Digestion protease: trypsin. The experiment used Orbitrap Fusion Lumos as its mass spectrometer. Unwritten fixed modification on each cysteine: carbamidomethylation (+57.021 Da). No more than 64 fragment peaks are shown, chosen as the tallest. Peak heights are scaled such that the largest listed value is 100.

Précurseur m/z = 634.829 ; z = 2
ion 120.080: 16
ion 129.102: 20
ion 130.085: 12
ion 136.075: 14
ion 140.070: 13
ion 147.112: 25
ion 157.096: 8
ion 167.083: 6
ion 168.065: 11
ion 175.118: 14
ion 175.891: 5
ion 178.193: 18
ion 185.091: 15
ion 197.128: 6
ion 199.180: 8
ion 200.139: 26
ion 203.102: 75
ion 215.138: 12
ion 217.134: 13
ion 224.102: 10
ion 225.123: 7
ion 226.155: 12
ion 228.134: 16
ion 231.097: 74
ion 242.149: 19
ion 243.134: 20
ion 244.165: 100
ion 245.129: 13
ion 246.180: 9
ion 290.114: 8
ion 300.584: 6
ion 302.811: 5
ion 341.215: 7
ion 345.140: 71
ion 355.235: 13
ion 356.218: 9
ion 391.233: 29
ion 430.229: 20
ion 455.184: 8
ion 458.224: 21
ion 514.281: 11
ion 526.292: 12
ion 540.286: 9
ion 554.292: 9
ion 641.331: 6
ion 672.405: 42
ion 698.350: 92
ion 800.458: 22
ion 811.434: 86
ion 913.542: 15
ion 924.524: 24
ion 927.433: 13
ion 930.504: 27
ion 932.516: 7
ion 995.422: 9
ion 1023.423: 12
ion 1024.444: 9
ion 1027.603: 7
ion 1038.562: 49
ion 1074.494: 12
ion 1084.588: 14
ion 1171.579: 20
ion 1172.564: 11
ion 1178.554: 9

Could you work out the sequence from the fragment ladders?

With a charge of 2+, the precursor at m/z 634.829 amounts to 1267.643 Da as a neutral molecule.

y-ion ladder, read starting at the C-terminus, from H2O plus a proton (19.018):
y1 147.112: +128.094 = K
y2 244.165: +97.053 = P
y3 391.233: +147.068 = F
y4 554.292: +163.059 = Y
y5 641.331: +87.039 = S
y6 698.350: +57.019 = G
y7 811.434: +113.084 = L/I
y8 924.524: +113.090 = L/I
y9 1038.562: +114.038 = N
From the final y ion to the whole peptide (MH+): 230.09 = maybe E + T; order not shown

From a start of one proton (1.007), the b ions read from the N-terminal end:
b2 231.097: +230.090 = maybe E + T, or M + V; order not shown
b3 345.140: +114.043 = N
b4 458.224: +113.084 = L/I

So far the sequence reads <230.090>NLLGSYFPK, with masses in place of the unread parts. L = Leu or Ile.

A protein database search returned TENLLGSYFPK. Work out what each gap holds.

The gap of 230.090 is TE, calculated 230.090.
Whole peptide: calculated 1267.645 Da, measured 1267.643.

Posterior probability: 99%
Fragment assignments:
120.080,imm. F
129.102,y1-H2O
130.085,y1-NH3
136.075,imm. Y
147.112,y1
200.139,int. NL-CO
203.102,a2
217.134,int. FP-CO
226.155,y2-H2O
228.134,int. NL
231.097,b2
244.165,y2
245.129,int. FP
345.140,b3
391.233,y3
430.229,a4
458.224,b4
554.292,y4
641.331,y5
698.350,y6
811.434,y7
924.524,y8
1038.562,y9